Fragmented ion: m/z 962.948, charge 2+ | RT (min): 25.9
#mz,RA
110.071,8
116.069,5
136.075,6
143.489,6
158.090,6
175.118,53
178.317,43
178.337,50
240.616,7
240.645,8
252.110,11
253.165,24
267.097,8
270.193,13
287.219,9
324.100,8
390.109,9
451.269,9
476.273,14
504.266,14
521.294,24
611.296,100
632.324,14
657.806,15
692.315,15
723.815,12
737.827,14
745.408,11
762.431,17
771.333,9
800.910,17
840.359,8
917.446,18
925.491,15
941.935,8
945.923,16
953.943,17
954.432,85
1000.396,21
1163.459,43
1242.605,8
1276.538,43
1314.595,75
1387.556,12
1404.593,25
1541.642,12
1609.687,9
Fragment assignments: 611.30 is y4, 954.43 is precursor-NH3 2+, 1314.60 is b10, 175.12 is y1, 1163.46 is y8, 1276.54 is y9, 1404.59 is y10, 253.17 is b2-NH3, 521.29 is b4, 1000.40 is y7, 762.43 is b6, 953.94 is precursor-H2O 2+, 925.49 is b7, 657.81 is b10 2+, 504.27 is b4-NH3, 632.32 is b5-NH3, 737.83 is b11 2+, 270.19 is b2, 1387.56 is y10-NH3, 1541.64 is y11, 745.41 is b6-NH3, 252.11 is int(NH), 390.11 is int(C(cam)ND), 771.33 is y11 2+, 451.27 is y3, 110.07 is immonium H, 840.36 is y6, 324.10 is int(YC(cam)), 158.09 is y1-NH3, 136.08 is immonium Y
Likeliest peptide: IRNHQLYC(cam)NDC(cam)YLR
Assignment confidence: confident
Other candidates: none close
Chemical formula: C81H125N27O24S2; Explained intensity: 74%; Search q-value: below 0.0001; Source protein: LIM domain only protein 7 (LMO7, Q8WWI1); Measured neutral mass: 1923.881 Da; Order taken from the database: I1-R2, N9-D10, Y12-L13

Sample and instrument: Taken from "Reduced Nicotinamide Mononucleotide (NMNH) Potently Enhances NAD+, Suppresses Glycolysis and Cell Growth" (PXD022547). Species: Homo sapiens. The sample: material: cultured cells. The digesting enzyme was trypsin. Peptides were fragmented with HCD and the spectra were recorded on Orbitrap Fusion Lumos.